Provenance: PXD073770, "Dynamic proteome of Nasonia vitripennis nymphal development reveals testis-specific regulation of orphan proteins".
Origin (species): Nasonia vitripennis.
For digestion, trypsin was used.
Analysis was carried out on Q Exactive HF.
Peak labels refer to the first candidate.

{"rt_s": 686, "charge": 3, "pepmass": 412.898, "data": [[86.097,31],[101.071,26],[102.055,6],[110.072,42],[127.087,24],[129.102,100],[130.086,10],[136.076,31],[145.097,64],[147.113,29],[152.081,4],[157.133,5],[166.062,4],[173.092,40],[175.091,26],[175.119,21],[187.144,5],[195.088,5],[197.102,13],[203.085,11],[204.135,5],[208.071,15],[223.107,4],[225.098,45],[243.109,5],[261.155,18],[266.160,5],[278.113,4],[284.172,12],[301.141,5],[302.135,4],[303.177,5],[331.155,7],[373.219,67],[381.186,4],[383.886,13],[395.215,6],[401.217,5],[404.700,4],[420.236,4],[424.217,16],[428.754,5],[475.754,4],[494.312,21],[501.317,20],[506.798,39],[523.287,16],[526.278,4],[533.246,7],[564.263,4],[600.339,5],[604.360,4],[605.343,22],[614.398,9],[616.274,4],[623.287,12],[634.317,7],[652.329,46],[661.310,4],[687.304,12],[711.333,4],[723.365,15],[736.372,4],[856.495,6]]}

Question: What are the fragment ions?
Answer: y3+ at 373.219; b2+ at 225.098; immonium H at 110.072; y9++ at 506.798; immonium L/I at 86.097; immonium Q at 101.071; y1+ at 175.119; y4+ at 501.317; a2+ at 197.102; y10+++ at 383.886; b6+ at 623.287; y5+ at 614.398; y7+ at 856.495; y7++ at 428.754; b4+ at 381.186; y7-NH3++ at 420.236; b7+ at 736.372

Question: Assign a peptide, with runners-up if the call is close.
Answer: SHGVNQLKPTR (confidence 99%)